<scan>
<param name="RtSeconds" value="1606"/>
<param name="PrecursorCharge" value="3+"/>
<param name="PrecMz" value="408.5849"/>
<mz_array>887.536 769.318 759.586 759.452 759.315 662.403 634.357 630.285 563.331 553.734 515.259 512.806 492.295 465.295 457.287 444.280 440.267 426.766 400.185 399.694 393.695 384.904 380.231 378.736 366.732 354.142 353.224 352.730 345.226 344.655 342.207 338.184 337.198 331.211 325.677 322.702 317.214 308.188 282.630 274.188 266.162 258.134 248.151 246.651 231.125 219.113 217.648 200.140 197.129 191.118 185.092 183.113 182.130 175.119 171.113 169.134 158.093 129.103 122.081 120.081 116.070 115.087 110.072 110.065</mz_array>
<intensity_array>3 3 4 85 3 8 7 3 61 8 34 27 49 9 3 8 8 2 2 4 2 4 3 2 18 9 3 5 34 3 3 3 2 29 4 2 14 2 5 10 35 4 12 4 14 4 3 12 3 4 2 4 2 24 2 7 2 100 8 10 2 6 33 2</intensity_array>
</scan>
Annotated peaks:
175.119 y1 +R
274.188 y2 +V
345.226 y3 +A
492.295 y4 +F
246.651 y4^2
563.331 y5 +A
662.403 y6 +V
759.452 y7 +P
380.231 y7^2
444.280 y8^2 +K
512.806 y9^2 +H
342.207 y9^3
384.904 y10^3 +K
200.140 b2 +AK
337.198 b3 +H
465.295 b4 +K
331.211 b6^2 +PV
366.732 b7^2 +A
440.267 b8^2 +F
158.093 y1-NH3
182.130 b2-H2O
183.113 b2-NH3
322.702 b6-NH3^2
169.134 internal-PV-CO
171.113 internal-VA
191.118 internal-AF-CO
197.129 internal-PV
219.113 internal-AF
266.162 internal-KH
110.072 imm H
120.081 imm F
Potential peptides:
1. AKHKPVAFAVR: confident
Chemical formula: C57H94N18O12
Theoretical neutral mass: 1222.7299 Da
Precursor error: +2.5 ppm
Matched intensity: 64%
Cleavages seen: 10 of 10
Source protein: Voltage-dependent L-type calcium channel subunit beta-3 (CACNB3, P54284)
Species: Homo sapiens
Precursor neutral mass: 1222.733 Da
Order not fixed by the main ion series: none

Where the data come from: Biological source: Homo sapiens. Digestion of the proteins employed trypsin. The data were collected using HCD fragmentation.